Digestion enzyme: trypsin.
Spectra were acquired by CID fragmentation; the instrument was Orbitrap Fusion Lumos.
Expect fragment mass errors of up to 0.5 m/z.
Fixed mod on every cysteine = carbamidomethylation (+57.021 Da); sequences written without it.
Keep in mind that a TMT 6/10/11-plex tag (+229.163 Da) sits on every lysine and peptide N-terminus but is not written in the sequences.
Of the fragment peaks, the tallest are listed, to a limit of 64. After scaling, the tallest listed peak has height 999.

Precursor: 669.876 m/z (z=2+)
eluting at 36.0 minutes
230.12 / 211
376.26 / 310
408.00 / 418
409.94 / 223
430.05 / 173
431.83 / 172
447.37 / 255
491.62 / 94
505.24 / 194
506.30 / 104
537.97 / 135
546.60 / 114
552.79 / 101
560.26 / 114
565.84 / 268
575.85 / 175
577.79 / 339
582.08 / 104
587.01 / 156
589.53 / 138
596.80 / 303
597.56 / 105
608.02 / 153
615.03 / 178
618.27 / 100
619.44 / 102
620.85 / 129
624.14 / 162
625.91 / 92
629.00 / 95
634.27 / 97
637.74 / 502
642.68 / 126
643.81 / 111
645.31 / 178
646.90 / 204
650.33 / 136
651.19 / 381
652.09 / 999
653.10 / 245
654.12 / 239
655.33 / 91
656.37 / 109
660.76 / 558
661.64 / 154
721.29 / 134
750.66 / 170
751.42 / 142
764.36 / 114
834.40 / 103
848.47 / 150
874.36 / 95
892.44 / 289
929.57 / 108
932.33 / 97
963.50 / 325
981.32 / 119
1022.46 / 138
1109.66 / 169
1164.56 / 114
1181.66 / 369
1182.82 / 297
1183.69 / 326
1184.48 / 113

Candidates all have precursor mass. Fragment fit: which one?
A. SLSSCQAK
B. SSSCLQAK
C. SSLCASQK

SSSCLQAK (B). Match counts for b and y ions: 8 for A, 10 for B and 3 for C.

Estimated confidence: 98%
Peaks accounted for:
y2: 447.37
y5: 848.47
y7: 1022.46
b4: 651.19
b5: 764.36
b6: 892.44
b7: 963.50
b6-H2O: 874.36
y1 or a2: 376.26
parent-H2O++: 660.76